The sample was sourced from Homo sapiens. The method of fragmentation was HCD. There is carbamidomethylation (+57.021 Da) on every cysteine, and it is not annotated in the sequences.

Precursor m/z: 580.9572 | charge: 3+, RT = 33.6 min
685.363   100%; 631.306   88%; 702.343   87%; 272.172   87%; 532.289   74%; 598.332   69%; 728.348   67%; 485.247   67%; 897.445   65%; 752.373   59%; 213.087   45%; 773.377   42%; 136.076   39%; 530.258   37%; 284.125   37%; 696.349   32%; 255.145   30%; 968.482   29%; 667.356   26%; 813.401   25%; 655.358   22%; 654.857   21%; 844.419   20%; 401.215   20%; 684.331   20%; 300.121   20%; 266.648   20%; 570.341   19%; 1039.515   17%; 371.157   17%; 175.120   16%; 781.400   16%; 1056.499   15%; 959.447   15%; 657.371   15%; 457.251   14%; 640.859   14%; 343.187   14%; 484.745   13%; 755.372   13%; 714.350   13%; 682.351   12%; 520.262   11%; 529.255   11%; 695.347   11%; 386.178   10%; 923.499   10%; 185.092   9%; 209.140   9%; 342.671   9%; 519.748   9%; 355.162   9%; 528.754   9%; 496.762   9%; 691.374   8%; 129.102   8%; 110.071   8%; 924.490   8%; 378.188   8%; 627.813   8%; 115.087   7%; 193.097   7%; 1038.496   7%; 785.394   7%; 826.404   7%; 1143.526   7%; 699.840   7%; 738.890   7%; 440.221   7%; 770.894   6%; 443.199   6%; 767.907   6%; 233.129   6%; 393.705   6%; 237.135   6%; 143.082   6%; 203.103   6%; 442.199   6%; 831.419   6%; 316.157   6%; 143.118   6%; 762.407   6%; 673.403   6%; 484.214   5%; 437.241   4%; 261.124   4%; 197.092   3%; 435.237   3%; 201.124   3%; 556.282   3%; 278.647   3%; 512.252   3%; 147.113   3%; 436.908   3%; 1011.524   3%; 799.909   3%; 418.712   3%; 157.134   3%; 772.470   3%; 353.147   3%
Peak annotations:
y1 +R	175.12
y2 +P	272.17
y3 +E	401.22
y4 +E	530.26
y5 +T	631.31
y5 2+	316.16
y6 +A	702.34
y7 +A	773.38
y8 +A	844.42
y9 +D	959.45
y10 +P	1056.50
y10 2+	528.75
y11 +S	1143.53
b3 +RDN	386.18
b4 +V	485.25
b5 +I	598.33
b6 +S	685.36
b6 2+	343.19
b8 +PD	897.45
b9 +A	968.48
b9 2+	484.75
b10 +A	1039.52
b10 2+	520.26
y2-NH3	255.15
y4-H2O	512.25
y6-H2O	684.33
y6-H2O 2+	342.67
y7-H2O	755.37
y7-H2O 2+	378.19
y8-H2O	826.40
y10-H2O	1038.50
y10-H2O 2+	519.75
b6-H2O	667.36
b8-H2O 2+	440.22
a4	457.25
a5	570.34
a6	657.37
a10	1011.52
internal AA-CO	115.09
internal AA	143.08
internal SP	185.09
internal IS	201.12
internal PD	213.09
internal PDA	284.13
internal SPD	300.12
internal PDAA	355.16
internal SPDA	371.16
y10 2+ isotope	529.26
ID: RDNVISPDAAATEEPR - 99%
Molecular formula: C71H117N23O28 | Calculated monoisotopic mass: 1739.8438 Da | Precursor mass error: +3.4 ppm | Matched intensity: 65% | Backbone bonds with an ion: 13 of 15 | Order not shown by the fragments: R1-N3